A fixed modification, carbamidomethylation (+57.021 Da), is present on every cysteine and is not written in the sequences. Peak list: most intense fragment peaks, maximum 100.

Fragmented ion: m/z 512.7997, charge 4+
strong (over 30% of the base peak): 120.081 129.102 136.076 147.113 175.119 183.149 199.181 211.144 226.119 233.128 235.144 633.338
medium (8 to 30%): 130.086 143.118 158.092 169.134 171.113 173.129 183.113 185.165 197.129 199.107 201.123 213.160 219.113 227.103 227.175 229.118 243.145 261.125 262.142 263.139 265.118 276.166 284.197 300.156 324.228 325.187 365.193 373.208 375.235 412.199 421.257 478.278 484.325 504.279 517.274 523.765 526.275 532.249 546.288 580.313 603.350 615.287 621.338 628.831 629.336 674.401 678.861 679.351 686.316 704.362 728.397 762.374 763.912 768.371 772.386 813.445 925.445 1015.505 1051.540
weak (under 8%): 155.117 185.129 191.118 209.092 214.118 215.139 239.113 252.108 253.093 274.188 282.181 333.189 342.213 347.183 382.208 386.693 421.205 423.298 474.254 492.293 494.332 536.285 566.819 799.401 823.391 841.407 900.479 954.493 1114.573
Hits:
  VPIIVAVNKVDKPEANVDK: very likely, 90%
PTMs: none | Precursor mass error: +1.0 ppm | Explained intensity: 20% | Bond coverage: 12 of 18 | From protein: Translation initiation factor IF-2 (infB, Q73NP6) | Organism: Treponema denticola | Observed mass: 2047.170 Da
Explained peaks: 129.102 is y1-18, 130.086 is y1-17, 147.113 is y1, 169.134 is a2, 197.129 is b2, 262.142 is y2, 386.693 is y7^2, 423.298 is b4, 546.288 is y5, 678.861 is y12^2, 728.397 is y13^2, 763.912 is y14^2, 772.386 is y7, 813.445 is y15^2, 900.479 is y8, 1015.505 is y9, 1114.573 is y10

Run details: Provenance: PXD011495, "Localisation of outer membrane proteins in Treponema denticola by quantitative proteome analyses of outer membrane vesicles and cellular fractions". Sample from Treponema denticola ATCC 35405. Protease for the digest: trypsin. Spectra were recorded on Q Exactive using HCD fragmentation.